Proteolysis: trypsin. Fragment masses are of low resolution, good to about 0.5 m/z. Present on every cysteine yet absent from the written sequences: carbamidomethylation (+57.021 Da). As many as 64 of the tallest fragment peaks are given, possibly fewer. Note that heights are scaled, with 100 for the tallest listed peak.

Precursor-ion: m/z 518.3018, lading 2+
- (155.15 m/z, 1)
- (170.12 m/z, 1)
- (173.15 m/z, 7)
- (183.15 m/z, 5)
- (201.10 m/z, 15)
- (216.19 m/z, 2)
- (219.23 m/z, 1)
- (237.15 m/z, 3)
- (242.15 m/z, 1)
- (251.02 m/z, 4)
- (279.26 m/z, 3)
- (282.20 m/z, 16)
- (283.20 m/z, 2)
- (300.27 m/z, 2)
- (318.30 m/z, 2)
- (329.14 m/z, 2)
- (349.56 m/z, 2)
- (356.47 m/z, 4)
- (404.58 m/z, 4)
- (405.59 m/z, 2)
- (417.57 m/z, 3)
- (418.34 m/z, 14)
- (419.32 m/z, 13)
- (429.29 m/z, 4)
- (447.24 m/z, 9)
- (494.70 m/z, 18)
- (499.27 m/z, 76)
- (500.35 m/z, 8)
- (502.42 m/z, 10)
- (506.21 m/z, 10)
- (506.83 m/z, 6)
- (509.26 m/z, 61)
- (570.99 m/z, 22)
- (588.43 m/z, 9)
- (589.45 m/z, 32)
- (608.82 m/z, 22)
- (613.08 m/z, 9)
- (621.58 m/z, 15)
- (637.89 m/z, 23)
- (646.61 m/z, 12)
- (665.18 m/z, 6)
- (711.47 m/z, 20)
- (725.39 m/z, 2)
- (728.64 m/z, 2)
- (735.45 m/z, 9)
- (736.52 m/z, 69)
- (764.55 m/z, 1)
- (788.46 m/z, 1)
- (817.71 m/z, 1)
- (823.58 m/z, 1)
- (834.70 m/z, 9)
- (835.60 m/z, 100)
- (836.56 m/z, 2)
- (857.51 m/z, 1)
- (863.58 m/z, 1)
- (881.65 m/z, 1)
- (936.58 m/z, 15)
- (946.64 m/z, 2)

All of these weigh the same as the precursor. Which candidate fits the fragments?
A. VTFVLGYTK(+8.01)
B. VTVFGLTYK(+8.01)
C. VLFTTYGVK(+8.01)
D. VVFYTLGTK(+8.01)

Option B: VTVFGLTYK(+8.01). In terms of matched b and y ions, the counts are 9 for A, 12 for B, 6 for C and 5 for D.

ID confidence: firm, 99%
Fragment ions: 318.30 y2+, 419.32 y3+, 589.45 y5+, 736.52 y6+, 835.60 y7+, 418.34 y7++, 936.58 y8+, 201.10 b2+, 447.24 b4+, 183.15 b2-H2O+, 282.20 b3-H2O+, 429.29 b4-H2O+, 863.58 b8-H2O+, 173.15 a2+, 509.26 precursor-H2O++, 836.56 y7+ iso1